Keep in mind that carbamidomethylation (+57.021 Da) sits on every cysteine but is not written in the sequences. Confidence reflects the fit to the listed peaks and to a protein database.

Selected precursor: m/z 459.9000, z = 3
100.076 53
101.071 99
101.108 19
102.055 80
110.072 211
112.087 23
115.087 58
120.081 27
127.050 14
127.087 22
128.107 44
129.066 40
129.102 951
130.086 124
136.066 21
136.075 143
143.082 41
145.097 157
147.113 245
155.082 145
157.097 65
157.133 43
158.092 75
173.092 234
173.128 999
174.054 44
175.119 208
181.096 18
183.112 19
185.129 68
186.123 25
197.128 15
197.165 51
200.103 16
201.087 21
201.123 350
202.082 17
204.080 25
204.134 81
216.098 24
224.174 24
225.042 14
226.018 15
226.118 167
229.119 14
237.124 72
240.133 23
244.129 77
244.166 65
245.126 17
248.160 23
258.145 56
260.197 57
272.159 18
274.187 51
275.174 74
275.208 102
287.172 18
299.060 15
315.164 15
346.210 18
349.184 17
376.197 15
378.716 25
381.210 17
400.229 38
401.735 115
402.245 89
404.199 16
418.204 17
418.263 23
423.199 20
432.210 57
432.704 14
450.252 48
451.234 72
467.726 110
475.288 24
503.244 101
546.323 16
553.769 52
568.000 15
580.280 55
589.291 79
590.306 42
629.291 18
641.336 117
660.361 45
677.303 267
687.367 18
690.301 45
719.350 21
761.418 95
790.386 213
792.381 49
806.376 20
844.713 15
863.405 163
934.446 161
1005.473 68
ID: SLATAAGSEDAEKK
How sure: 0.99
Precursor error: -0.1 ppm
Matched intensity: 51%
Taxon: Homo sapiens
Measured neutral mass: 1376.678 Da
Residues whose order the peaks leave open: S1-L2, A11-E12
Assigned peaks:
173.13,a2
129.10,y1-H2O
201.12,b2
147.11,y1
226.12,int(ATA-H2O)
863.41,y8
934.45,y9
130.09,y1-NH3
467.73,y9++
275.21,y2
503.24,y10++
102.06,immonium E
589.29,y12++
244.13,int(ATA)
1005.47,y10
244.17,a3
432.21,y8++
580.28,y12-H2O++
553.77,y11++
590.31,y5
475.29,y4
216.10,int(AGS)
719.35,y6
806.38,y7
423.20,y8-H2O++
101.11,immonium K
183.11,b2-H2O
272.16,b3
200.10,int(AAG)
315.16,int(ATAA)

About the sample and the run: Derived from Homo sapiens. Conditions of this sample: strain: primary erythroid progenitor (CFU-E) cells; material: whole cell lysate; clinical group: healthy donor; treatment: unstimulated, growth factor deprived; method: label-free LC-MS/MS, Q Exactive. Which fragmentation method? HCD.